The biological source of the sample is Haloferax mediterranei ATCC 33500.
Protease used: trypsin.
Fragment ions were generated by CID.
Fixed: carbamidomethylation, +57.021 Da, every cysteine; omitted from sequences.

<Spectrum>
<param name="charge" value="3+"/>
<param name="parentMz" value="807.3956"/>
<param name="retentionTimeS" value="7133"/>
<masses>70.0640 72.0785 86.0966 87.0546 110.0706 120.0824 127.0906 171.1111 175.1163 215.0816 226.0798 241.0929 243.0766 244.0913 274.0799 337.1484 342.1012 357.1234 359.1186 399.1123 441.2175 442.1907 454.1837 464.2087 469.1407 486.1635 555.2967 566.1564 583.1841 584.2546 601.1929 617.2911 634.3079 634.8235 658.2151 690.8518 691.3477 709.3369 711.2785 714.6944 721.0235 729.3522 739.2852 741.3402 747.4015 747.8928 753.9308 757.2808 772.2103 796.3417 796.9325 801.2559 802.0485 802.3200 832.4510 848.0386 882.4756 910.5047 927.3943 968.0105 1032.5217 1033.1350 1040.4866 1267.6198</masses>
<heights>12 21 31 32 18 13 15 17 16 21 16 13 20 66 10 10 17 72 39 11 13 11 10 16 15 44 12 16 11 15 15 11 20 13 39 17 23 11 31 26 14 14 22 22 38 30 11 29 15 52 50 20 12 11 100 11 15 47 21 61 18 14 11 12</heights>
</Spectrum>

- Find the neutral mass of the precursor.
  Taking the proton mass 1.00728 off the m/z and then multiplying by 3 gives 2419.165 Da.

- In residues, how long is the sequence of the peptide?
  21 residues long.

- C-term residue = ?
  R, that is, arginine.

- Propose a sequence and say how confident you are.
  (-17.03)-QMNEDGVAVILNLLGEHYHER - 99%

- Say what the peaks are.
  [(175.1163, "y1"), (441.2175, "y3"), (741.3402, "y5"), (464.2087, "y7++"), (634.3079, "y10++"), (690.8518, "y11++"), (747.4015, "y12++"), (796.9325, "y13++"), (832.4510, "y14++"), (910.5047, "y16++"), (968.0105, "y17++"), (1032.5217, "y18++"), (243.0766, "b2"), (357.1234, "b3"), (486.1635, "b4"), (601.1929, "b5"), (658.2151, "b6"), (757.2808, "b7"), (927.3943, "b9"), (1040.4866, "b10"), (1267.6198, "b12"), (469.1407, "b4-NH3"), (583.1841, "b5-H2O"), (739.2852, "b7-H2O"), (215.0816, "a2"), (244.0913, "internal-NE"), (359.1186, "internal-NED"), (72.0785, "imm V"), (86.0966, "imm L/I"), (87.0546, "imm N"), (110.0706, "imm H"), (691.3477, "y11++ isotope")]

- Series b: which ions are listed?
  b2, b3, b4, b5, b6, b7, b9, b10 and b12.